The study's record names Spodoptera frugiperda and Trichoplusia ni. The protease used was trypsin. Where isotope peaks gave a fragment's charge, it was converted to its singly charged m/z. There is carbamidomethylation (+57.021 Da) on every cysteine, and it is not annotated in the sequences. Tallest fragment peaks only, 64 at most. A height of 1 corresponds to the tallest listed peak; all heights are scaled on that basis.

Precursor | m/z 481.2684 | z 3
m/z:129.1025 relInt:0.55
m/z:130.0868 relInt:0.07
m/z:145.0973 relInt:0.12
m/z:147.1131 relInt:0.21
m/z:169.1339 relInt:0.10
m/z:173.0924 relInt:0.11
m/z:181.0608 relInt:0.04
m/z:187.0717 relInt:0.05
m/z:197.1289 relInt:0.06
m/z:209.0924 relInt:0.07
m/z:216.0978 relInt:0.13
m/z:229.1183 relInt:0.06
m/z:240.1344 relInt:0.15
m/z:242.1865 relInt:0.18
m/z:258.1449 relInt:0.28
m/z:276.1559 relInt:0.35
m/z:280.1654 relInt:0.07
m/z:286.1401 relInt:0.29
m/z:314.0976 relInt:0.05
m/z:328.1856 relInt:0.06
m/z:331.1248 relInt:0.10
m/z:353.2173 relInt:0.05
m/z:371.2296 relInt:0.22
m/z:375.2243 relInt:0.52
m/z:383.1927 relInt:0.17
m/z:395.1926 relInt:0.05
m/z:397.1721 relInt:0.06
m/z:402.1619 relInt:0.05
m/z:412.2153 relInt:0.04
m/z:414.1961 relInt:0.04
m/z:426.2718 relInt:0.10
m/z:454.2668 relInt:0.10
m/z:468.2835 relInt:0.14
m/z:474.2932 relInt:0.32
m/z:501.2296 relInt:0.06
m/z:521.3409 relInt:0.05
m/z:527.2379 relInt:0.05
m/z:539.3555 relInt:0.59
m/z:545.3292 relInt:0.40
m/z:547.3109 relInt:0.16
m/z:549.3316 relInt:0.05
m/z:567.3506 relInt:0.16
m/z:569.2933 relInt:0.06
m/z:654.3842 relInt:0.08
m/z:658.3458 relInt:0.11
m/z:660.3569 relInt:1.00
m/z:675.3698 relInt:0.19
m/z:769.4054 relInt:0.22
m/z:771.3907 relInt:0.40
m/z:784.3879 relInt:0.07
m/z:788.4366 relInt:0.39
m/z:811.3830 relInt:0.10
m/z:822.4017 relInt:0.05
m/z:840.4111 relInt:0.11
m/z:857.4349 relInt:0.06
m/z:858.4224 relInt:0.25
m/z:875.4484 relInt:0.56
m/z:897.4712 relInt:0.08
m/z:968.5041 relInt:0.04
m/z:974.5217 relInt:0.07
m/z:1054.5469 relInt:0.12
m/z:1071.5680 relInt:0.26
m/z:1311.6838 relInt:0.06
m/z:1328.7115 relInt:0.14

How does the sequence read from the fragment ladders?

Charge 3+ and m/z 481.2684 put the neutral mass of the precursor at 1440.783 Da.

y series, C-terminal residue first, counted from water plus a proton (19.018):
y1 147.1131: +128.0953 = K
y2 276.1559: +129.0428 = E
y3 375.2243: +99.0684 = V
y4 474.2932: +99.0689 = V
y5 545.3292: +71.0360 = A
y6 660.3569: +115.0277 = D
y8 875.4484: +215.0915 = a gap that could be N + T, or Q + S
y9 974.5217: +99.0733 = V
y10 1071.5680: +97.0463 = P
y12 1328.7115: +257.1435 = a gap that could be E + K, or R + T
Last y ion to MH+: 113.08 = L/I

b ladder from the N-terminus, baseline proton = 1.007:
b2 242.1865: +241.1792 = a gap that could be K + L/I
b3 371.2296: +129.0431 = E
b4 468.2835: +97.0539 = P
b5 567.3506: +99.0671 = V
b6 654.3842: +87.0336 = S
b8 897.4712: +243.0870 = a gap that could be D + Q, or E + N, or G + W
b9 968.5041: +71.0329 = A

Joining the ladders at b 242.1865 and y 1328.7115: 128.10 = K
Joining the ladders at b 654.3842 and y 660.3569: 128.06 = Q

The matching peptide is IKEPVSQDAVVEK; 1440.782 Da is its calculated mass. The mass differences alone cannot distinguish L from I.

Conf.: very strong
Assignments: 147.1131 is y1 | 276.1559 is y2 | 375.2243 is y3 | 474.2932 is y4 | 545.3292 is y5 | 660.3569 is y6 | 875.4484 is y8 | 974.5217 is y9 | 1071.5680 is y10 | 1328.7115 is y12 | 242.1865 is b2 | 371.2296 is b3 | 468.2835 is b4 | 567.3506 is b5 | 654.3842 is b6 | 897.4712 is b8 | 968.5041 is b9 | 129.1025 is y1-H2O | 130.0868 is y1-NH3 | 258.1449 is y2-H2O | 771.3907 is y7-NH3 | 857.4349 is y8-H2O | 858.4224 is y8-NH3 | 1054.5469 is y10-NH3 | 1311.6838 is y12-NH3 | 353.2173 is b3-H2O | 539.3555 is a5 | 169.1339 is internal-PV-CO | 187.0717 is internal-DA | 197.1289 is internal-PV | 216.0978 is internal-SQ | 229.1183 is internal-VE | 286.1401 is internal-DAV | 328.1856 is internal-VVE | 331.1248 is internal-SQD | 402.1619 is internal-SQDA | 414.1961 is internal-QDAV | 454.2668 is internal-KEPV